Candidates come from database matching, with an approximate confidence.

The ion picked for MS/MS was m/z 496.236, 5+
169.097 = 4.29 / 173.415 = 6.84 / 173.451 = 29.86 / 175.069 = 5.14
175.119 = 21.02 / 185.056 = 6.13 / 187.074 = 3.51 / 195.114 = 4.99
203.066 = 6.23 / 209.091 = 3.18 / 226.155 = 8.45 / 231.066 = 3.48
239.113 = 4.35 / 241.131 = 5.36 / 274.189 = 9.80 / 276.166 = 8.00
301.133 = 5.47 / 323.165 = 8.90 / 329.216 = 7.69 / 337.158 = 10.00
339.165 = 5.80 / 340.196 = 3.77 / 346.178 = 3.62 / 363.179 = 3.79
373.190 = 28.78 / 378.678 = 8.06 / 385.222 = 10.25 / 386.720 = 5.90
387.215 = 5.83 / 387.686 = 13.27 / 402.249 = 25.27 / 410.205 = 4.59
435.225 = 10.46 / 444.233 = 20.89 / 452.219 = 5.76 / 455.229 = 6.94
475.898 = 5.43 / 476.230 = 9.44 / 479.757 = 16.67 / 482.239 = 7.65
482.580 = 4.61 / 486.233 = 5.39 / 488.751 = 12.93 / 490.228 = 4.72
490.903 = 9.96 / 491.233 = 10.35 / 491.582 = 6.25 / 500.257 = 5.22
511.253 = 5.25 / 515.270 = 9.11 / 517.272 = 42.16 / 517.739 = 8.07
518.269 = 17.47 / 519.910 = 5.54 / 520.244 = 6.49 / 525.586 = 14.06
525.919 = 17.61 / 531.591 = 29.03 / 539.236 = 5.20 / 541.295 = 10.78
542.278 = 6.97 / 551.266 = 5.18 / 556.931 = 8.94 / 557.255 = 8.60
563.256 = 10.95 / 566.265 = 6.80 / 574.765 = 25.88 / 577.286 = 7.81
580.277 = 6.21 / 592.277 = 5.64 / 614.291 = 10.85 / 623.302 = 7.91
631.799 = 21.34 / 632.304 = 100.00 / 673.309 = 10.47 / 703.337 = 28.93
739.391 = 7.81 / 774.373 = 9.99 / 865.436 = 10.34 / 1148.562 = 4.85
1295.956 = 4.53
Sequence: TRN(deam)YHTLM(ox)NPKDSQAADDQVR (prob. 0.95)
Modifications: deamidation on N3 and oxidation on M8 | Calculated monoisotopic mass: 2476.1401 Da | Matched intensity: 53% | From protein: Major outer membrane protein (HMPREF0397_1003, D5RCR8) | Organism: Fusobacterium nucleatum | Neutral mass: 2476.144 Da | Residues whose order the peaks leave open: T1-N3, Y4-H5, K11-S13
Labelled peaks:
175.119	y_1
274.189	y_2
402.249	y_3
517.272	y_4
632.304	y_5
703.337	y_6
774.373	y_7
373.190	b_3
673.309	b_5
337.158	b_5++
387.686	b_6++
444.233	b_7++
517.739	b_8++
574.765	b_9++
623.302	b_10++
525.919	b_13+++
592.277	b_15+++
385.222	y_3-NH3
500.257	y_4-NH3
614.291	y_5-H2O
486.233	y_9-H2O++
241.131	b_2-NH3
378.678	b_6-H2O++
435.225	b_7-H2O++
185.056	internal DS-H2O
187.074	internal AD
203.066	internal DS
226.155	internal PK
239.113	internal HT
301.133	internal YH
455.229	internal NPKD

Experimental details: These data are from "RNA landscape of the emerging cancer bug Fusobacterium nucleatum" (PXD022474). Source species: Fusobacterium nucleatum subsp. nucleatum ATCC 23726. Proteins were proteolysed with trypsin. The peptide ions were fragmented by HCD; the mass spectrometer was Orbitrap Fusion.